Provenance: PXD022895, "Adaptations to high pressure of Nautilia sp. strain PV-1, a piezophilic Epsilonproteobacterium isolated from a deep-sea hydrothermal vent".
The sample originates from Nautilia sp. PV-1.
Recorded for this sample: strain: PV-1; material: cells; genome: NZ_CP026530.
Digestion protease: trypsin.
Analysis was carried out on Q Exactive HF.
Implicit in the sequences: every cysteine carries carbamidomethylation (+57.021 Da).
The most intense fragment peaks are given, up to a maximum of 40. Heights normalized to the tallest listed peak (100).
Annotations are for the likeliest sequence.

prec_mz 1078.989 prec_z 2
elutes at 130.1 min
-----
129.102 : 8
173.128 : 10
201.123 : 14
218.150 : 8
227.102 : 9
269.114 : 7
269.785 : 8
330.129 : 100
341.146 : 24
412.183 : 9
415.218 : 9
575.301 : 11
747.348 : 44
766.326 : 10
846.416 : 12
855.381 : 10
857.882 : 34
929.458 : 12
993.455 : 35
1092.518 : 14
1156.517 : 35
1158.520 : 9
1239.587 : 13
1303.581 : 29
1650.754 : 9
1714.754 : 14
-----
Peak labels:
218.150 → y(2)
575.301 → y(5)
747.348 → y(7)
846.416 → y(8)
993.455 → y(9)
1156.517 → y(10)
1303.581 → y(11)
1714.754 → y(15)
857.882 → y(15)++
330.129 → b(3)
129.102 → y(1)-H2O
201.123 → y(2)-NH3
929.458 → y(9)-CH4SO
1092.518 → y(10)-CH4SO
1239.587 → y(11)-CH4SO
1650.754 → y(15)-CH4SO
766.326 → b(7)-NH3
227.102 → PE internal
341.146 → PEN internal
412.183 → PENA internal
Best match: VDDLPENAFYM[Oxidation]VGDLDEAK
Match probability: 0.99
Molecular formula: C94H141N21O35S; Theoretical neutral mass: 2155.9620 Da; Intensity explained: 89%; Protein match: ATP synthase subunit beta (atpD, B9L7Y7); Residues: 440-458; Precursor neutral mass: 2155.963 Da